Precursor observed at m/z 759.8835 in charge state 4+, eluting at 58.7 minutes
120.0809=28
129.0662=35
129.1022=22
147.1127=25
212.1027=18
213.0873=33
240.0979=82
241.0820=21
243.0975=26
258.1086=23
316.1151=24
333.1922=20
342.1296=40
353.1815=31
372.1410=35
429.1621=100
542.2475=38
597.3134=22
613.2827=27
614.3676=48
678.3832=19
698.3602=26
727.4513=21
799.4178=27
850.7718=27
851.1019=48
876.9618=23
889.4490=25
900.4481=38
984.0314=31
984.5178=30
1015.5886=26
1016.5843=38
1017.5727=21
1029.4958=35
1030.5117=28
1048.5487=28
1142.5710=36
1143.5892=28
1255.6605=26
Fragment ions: [(597.3134, "y4"), (698.3602, "y5"), (799.4178, "y6"), (900.4481, "y7"), (1029.4958, "y8"), (1142.5710, "y9"), (1255.6605, "y10"), (876.9618, "y14 2+"), (984.0314, "y16 2+"), (1048.5487, "y17 2+"), (850.7718, "y21 3+"), (258.1086, "b2"), (240.0979, "b2-H2O"), (241.0820, "b2-NH3"), (353.1815, "b3-H2O"), (342.1296, "int PDE"), (120.0809, "imm(F)"), (851.1019, "y21 3+ isotope")]
ID: EQLDPDELETITMHKILETTTFFQR selected as M+1 - 90%
Formula: C134H211N33O45S
Calculated mass: 3034.4958 Da
Intensity explained: 46%
Species: Homo sapiens
Measured neutral mass: 3035.505 Da (M+1 peak)

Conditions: The material is from Homo sapiens. Proteolytic enzyme: trypsin. Fragmentation = HCD.